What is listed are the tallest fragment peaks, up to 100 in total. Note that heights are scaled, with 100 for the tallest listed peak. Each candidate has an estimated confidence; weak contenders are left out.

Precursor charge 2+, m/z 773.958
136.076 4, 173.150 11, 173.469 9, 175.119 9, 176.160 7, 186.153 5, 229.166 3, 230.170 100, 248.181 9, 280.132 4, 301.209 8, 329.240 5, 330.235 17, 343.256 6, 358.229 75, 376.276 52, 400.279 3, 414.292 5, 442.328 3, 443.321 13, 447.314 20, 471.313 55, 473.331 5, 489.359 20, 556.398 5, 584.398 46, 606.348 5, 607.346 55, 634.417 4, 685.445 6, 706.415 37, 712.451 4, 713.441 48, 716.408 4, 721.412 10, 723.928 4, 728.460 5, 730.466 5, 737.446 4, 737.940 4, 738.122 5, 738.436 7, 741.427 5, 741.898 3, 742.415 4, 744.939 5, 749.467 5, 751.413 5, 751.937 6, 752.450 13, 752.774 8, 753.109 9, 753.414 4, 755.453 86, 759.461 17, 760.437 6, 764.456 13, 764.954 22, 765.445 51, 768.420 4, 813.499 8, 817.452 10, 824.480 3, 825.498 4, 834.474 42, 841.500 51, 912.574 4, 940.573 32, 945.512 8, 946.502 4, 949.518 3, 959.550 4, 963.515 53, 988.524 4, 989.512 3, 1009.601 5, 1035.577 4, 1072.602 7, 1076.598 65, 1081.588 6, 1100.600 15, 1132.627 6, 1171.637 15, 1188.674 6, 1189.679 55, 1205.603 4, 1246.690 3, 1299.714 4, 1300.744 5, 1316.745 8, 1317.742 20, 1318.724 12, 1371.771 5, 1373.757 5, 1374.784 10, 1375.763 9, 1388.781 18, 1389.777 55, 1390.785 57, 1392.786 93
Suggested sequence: [+229.1629]-QILEQVC[+57.0215]AK[+229.1629]
Est. probability: 0.99
Backbone bonds with an ion: 8 of 8; Protein: glutamate synthase (ferredoxin) (CHLRE_12g514050v5, A0A2K3D3L7); Species: Chlamydomonas reinhardtii; Neutral mass: 1545.901 Da; Order not shown by the fragments: none
Fragment assignments: 230.170 (whole tag); 358.229 (b1); 1076.598 (y7); 607.346 (y3); 1189.679 (y8); 471.313 (b2); 963.515 (y6); 376.276 (y1); 765.445 (prec-NH3^2); 841.500 (b5); 713.441 (b4); 584.398 (b3); 834.474 (y5); 706.415 (y4); 940.573 (b6); 764.954 (prec-H2O^2); 447.314 (y2); 330.235 (a1); 1100.600 (b7); 1171.637 (b8); 443.321 (a2); 817.452 (y5-NH3); 945.512 (y6-H2O); 813.499 (a5); 1072.602 (a7); 685.445 (a4); 556.398 (a3); 912.574 (a6); 824.480 (b5-NH3)

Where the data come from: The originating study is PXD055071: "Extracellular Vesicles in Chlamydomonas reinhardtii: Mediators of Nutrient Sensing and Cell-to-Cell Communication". Species of origin: Chlamydomonas reinhardtii. Sample details: material: extracellular vesicles from culture medium. Protein cleavage by trypsin. Spectra were recorded on Orbitrap Fusion using HCD fragmentation.